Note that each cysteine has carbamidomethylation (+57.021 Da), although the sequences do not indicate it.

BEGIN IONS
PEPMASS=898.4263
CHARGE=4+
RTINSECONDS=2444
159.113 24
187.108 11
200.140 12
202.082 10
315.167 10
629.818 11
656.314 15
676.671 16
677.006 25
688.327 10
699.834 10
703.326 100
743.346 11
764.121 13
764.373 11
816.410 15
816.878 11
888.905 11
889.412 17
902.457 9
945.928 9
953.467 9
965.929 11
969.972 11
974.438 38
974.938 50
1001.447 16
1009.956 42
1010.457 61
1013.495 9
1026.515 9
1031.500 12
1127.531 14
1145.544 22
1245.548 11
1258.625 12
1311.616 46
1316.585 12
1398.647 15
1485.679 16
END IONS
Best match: SVGSTQQTLENISNIAGNGSFSSPSSSHLPSENEK (0.99)
Molecular formula: C148H236N44O60; Precursor mass error: -0.2 ppm; Cleavages seen: 18 of 34; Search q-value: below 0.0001
Fragment annotation:
| m/z | ion |
|---|---|
| 159.113 | a2 |
| 187.108 | b2 |
| 202.082 | int SN |
| 315.167 | int NIS |
| 656.314 | y12^2 |
| 688.327 | b7 |
| 699.834 | y13^2 |
| 703.326 | y6 |
| 743.346 | y14^2 |
| 816.410 | y7 |
| 816.878 | y15^2 |
| 888.905 | y17^2 |
| 889.412 | y17^2 isotope |
| 902.457 | b9 |
| 945.928 | y18^2 |
| 953.467 | y8 |
| 965.929 | y19-17^2 |
| 974.438 | y19^2 |
| 974.938 | y19^2 isotope |
| 1001.447 | y20-17^2 |
| 1009.956 | y20^2 |
| 1010.457 | y20^2 isotope |
| 1013.495 | b10-18 |
| 1031.500 | b10 |
| 1127.531 | y10 |
| 1145.544 | b11 |
| 1258.625 | b12 |
| 1311.616 | y12 |
| 1398.647 | y13 |
| 1485.679 | y14 |

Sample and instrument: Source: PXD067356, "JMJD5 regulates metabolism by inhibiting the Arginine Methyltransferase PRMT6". Species listed for the study: Homo sapiens and Mus musculus. Experimental condition: genotype: JMJD5 catalytically dead mutant. Digestion enzyme: trypsin. Acquired on Orbitrap Fusion Lumos with HCD.